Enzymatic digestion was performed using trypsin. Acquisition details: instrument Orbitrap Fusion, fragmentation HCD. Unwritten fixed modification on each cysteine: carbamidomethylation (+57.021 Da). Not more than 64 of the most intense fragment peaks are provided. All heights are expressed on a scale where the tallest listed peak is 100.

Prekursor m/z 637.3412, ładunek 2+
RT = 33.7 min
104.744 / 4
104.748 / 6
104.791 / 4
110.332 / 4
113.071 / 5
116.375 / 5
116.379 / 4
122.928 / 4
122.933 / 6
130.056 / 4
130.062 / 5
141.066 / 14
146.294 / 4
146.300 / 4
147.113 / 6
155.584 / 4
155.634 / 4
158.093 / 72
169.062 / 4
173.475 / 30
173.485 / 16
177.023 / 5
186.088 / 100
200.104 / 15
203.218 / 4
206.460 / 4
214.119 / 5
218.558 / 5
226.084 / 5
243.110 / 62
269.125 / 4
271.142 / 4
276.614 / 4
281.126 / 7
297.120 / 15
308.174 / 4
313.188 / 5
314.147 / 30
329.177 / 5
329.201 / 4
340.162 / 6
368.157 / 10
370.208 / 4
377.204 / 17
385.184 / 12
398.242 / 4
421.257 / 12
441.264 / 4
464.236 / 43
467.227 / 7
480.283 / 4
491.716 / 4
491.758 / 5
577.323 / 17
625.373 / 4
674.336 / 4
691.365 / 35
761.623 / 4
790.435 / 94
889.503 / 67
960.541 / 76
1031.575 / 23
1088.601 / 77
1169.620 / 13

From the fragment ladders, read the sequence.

Given a precursor m/z of 637.3412 and a charge of 2+, the neutral mass equals 1272.668 Da.

y series read C-terminus first; origin at water plus a proton (19.018):
y1 147.113: +128.095 = K
y3 377.204: +230.091 = a gap (could be E + T, or M + V, in either order)
y4 464.236: +87.032 = S
y5 577.323: +113.087 = L/I
y6 691.365: +114.042 = N
y7 790.435: +99.070 = V
y8 889.503: +99.068 = V
y9 960.541: +71.038 = A
y10 1031.575: +71.034 = A
y11 1088.601: +57.026 = G
From the last y ion to the whole peptide (MH+): 185.07 = a gap (could be A + N, or G + Q, in either order)

b series | from N-terminus | start H+ (1.007):
b2 186.088: +185.081 = a gap (could be A + N, or G + Q, in either order)
b3 243.110: +57.022 = G
b4 314.147: +71.037 = A
b5 385.184: +71.037 = A

Sequence with mass gaps: <gap 185.081>GAAVVNLS<gap 230.091>K. L stands for leucine or isoleucine, which have the same mass.

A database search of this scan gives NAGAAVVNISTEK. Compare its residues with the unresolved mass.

185.081 = NA (calculated 185.080)
230.091 = TE (calculated 230.090)
Peptide mass: 1272.667 Da (calculated).

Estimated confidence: firm
Annotated peaks: 147.113 (y1), 158.093 (a2), 169.062 (b2-NH3), 186.088 (b2), 200.104 (internal AGA), 214.119 (internal VN), 226.084 (b3-NH3), 243.110 (b3), 271.142 (internal AGAA), 297.120 (b4-NH3), 313.188 (internal VVN), 314.147 (b4), 368.157 (b5-NH3), 377.204 (y3), 385.184 (b5), 464.236 (y4), 467.227 (b6-NH3), 577.323 (y5), 674.336 (y6-NH3), 691.365 (y6), 790.435 (y7), 889.503 (y8), 960.541 (y9), 1031.575 (y10), 1088.601 (y11)